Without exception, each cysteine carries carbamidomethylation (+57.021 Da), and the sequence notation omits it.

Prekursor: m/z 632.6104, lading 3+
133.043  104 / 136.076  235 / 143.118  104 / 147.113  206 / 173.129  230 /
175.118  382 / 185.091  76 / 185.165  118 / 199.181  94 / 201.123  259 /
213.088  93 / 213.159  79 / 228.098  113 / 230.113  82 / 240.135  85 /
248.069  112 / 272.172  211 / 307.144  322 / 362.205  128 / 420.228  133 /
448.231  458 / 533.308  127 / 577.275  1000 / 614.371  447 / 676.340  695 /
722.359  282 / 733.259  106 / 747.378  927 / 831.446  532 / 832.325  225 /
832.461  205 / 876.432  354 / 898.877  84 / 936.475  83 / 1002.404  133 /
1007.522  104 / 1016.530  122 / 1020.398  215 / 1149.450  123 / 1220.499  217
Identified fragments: y1 +R (175.118); y3 +CL (448.231); y4 +E (577.275); y5 +V (676.340); y6 +A (747.378); y7 +E (876.432); y15++ (898.877); b7 (832.325); b9 +ST (1020.398); b10 +E (1149.450); b11 +A (1220.499); b9-H2O (1002.404); Imm-C(cam) (133.043)
Best candidate: VGCDREDSTEAVECLR
Match probability: 99%
PTMs: only the fixed ones; Calculated monoisotopic mass: 1894.8149 Da; Precursor error: -2.9 ppm; Cleavages seen: 8 of 15; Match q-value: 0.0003; Protein's organism: Mus musculus

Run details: The sample under study is from Mus musculus. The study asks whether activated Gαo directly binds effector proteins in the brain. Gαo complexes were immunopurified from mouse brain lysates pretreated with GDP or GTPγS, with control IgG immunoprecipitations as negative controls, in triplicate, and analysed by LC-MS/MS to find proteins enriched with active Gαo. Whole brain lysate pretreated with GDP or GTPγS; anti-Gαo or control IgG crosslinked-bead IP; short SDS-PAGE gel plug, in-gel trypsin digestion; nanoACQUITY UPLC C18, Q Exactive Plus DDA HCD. Experimental condition: material: whole brain lysate immunoprecipitate; treatment: anti-Gαo IP, GDP; dose: 100 µM nucleotide; extract: gel plug in-gel tryptic digest. Peptides were generated by digestion with trypsin. The instrument used was Q Exactive Plus.